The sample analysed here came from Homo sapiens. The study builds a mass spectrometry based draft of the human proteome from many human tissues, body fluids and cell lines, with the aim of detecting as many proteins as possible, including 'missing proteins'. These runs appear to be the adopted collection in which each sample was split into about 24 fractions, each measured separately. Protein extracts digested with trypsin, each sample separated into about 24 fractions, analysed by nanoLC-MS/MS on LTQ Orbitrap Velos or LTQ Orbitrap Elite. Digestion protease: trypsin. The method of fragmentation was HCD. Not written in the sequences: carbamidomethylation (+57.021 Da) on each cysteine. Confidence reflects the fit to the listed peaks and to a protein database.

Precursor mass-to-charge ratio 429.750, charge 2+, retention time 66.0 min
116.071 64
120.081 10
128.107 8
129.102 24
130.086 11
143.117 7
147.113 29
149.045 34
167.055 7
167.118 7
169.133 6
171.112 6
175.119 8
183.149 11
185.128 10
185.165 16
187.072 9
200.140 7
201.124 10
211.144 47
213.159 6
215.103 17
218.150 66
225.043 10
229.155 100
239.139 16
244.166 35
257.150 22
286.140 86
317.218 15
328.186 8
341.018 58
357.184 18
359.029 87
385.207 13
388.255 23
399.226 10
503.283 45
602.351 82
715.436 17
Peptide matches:
1) (+42.01)-TLVDAVAK | 0.99
Modifications: acetylation on the N-terminus; Monoisotopic mass: 857.4858 Da; Share of listed intensity explained: 67%; Protein match: Xanthine dehydrogenase/oxidase (XDH, P47989); Residues: 311-318; Taxon: Homo sapiens; Stretches of unproven order: none
Marked peaks:
147.113  y1
218.150  y2
317.218  y3
388.255  y4
503.283  y5
602.351  y6
715.436  y7
257.150  b2
129.102  y1-H2O
130.086  y1-NH3
200.140  y2-H2O
201.124  y2-NH3
239.139  b2-H2O
116.071  a1
229.155  a2
143.117  internal AV-CO
171.112  internal AV
185.165  internal LV-CO
187.072  internal DA
213.159  internal LV
215.103  internal VD
286.140  internal VDA
328.186  internal LVD
385.207  internal VDAV
399.226  internal LVDA